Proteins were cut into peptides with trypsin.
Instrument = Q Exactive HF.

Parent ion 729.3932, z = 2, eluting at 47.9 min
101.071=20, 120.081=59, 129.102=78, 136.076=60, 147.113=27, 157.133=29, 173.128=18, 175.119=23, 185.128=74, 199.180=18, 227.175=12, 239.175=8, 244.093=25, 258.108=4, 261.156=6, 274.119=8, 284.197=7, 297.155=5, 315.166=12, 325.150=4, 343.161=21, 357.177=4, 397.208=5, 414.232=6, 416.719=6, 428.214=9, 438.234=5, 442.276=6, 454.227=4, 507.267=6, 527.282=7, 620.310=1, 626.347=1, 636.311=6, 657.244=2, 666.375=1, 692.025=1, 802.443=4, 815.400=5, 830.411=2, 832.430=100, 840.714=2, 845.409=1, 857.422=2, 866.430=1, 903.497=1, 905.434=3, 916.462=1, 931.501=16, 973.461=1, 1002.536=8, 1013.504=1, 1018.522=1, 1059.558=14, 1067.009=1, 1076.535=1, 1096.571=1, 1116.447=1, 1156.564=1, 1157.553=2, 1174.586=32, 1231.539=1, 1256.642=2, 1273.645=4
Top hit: LAVN(deam)GAVPVEQFGR [0.99]
Modifications: deamidation on N4
Theoretical neutral mass: 1456.7674 Da
Error: +3.0 ppm
Intensity explained: 60%
Backbone bonds with an ion: 9 of 13
Neutral mass: 1456.772 Da
Residues whose order the peaks leave open: L1-A2, P8-V9, Q11-G13
What each peak is:
101.071 immonium Q
120.081 immonium F
157.133 a2
175.119 y1
185.128 b2
244.093 internal-N(deam)GA
258.108 internal-EQ
284.197 b3
343.161 internal-AVN(deam)G
357.177 internal-VEQ
416.719 y7++
438.234 b5-H2O
454.227 internal-PVEQ
507.267 y4
527.282 b6
626.347 b7
636.311 y5
815.400 y7-NH3
832.430 y7
931.501 y8
1002.536 y9
1059.558 y10
1156.564 y11-H2O
1157.553 y11-NH3
1174.586 y11
1273.645 y12